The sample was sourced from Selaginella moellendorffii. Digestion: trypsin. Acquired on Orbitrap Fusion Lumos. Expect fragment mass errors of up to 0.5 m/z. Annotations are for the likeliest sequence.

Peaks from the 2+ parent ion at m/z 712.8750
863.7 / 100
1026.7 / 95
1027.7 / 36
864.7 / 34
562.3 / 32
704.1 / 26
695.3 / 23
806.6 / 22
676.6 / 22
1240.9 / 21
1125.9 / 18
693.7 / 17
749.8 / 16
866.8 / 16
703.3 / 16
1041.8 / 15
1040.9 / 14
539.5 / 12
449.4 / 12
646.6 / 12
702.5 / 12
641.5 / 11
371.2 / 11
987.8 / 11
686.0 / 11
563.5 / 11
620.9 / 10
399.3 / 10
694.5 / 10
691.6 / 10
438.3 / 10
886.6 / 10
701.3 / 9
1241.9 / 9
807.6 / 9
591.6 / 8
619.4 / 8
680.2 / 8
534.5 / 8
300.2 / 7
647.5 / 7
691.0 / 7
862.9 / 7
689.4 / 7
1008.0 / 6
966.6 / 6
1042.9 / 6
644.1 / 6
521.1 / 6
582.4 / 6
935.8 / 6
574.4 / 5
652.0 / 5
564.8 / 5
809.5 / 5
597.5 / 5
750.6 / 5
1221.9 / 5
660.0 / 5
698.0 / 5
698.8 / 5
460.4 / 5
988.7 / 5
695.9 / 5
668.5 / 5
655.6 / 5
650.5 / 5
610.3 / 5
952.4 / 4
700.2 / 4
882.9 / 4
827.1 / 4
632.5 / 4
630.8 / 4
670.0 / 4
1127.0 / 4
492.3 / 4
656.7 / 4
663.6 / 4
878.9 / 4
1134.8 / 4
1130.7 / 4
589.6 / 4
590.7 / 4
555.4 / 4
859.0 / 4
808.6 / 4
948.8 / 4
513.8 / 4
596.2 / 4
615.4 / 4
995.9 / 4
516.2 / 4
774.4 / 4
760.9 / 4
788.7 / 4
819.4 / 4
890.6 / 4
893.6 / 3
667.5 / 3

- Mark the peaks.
  399.3 (b4) | 438.3 (y4) | 534.5 (a5) | 539.5 (y5) | 562.3 (b5) | 563.5 (b5 13C) | 591.6 (a6) | 619.4 (b6) | 676.6 (b7) | 704.1 (precursor-H2O++) | 749.8 (y7) | 750.6 (y7 13C) | 788.7 (y8-H2O) | 806.6 (y8) | 807.6 (y8 13C) | 863.7 (y9) | 864.7 (y9 13C) | 886.6 (b9) | 987.8 (b10) | 988.7 (b10 13C) | 1026.7 (y10) | 1027.7 (y10 13C) | 1125.9 (y11) | 1127.0 (y11 13C) | 1134.8 (b11) | 1221.9 (b12) | 1240.9 (y12) | 1241.9 (y12 13C)

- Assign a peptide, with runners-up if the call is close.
  AIDVYGGPLTFSGK
Match confidence: near certain

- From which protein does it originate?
  Bacterial surface antigen (D15) domain-containing protein (SELMODRAFT_89668, D8RAH9), residues 505 to 518; the same sequence is also encoded elsewhere (other genes: 1).

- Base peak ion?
  Ion: y9. m/z: 863.7. Corresponds to the last 9 residues (GGPLTFSGK), charge 1+.

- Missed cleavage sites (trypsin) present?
  Count: 0.